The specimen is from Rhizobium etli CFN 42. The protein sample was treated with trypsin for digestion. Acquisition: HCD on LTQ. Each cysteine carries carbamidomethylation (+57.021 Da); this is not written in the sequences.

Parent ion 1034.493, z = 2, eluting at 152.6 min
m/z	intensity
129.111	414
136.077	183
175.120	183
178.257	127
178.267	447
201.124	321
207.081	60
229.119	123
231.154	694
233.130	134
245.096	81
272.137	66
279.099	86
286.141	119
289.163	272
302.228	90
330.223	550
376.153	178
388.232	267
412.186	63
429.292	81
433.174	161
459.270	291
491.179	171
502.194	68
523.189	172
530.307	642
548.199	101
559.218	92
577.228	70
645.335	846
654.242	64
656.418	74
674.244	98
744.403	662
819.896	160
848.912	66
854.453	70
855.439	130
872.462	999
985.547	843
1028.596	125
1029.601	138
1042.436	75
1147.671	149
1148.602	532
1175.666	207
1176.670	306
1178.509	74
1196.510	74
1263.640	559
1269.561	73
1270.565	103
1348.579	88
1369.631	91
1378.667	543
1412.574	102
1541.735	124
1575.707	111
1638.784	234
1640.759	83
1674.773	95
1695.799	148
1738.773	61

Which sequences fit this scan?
{"DIGSGPYDDYLQVDAAVNR": 0.99}

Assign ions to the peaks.
136.08 -> immonium Y, 175.12 -> y1+, 201.12 -> a2+, 229.12 -> b2+, 272.14 -> y2-NH3+, 279.10 -> internal YD, 286.14 -> b3+, 289.16 -> y2+, 376.15 -> internal PYD, 388.23 -> y3+, 412.19 -> b5-H2O+, 433.17 -> internal GPYD, 459.27 -> y4+, 491.18 -> internal PYDD, 530.31 -> y5+, 645.34 -> y6+, 654.24 -> internal PYDDY, 744.40 -> y7+, 819.90 -> y14++, 854.45 -> y8-H2O+, 855.44 -> y8-NH3+, 872.46 -> y8+, 985.55 -> y9+, 1148.60 -> y10+, 1178.51 -> b11-H2O+, 1196.51 -> b11+, 1263.64 -> y11+, 1378.67 -> y12+, 1541.74 -> y13+, 1638.78 -> y14+, 1695.80 -> y15+

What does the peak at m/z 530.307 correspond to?
mz=530.307; ion=y5+; description=the last 5 residues (AAVNR), charge 1+

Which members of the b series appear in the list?
b2, b3 and b11.

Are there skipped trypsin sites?
No missed cleavages.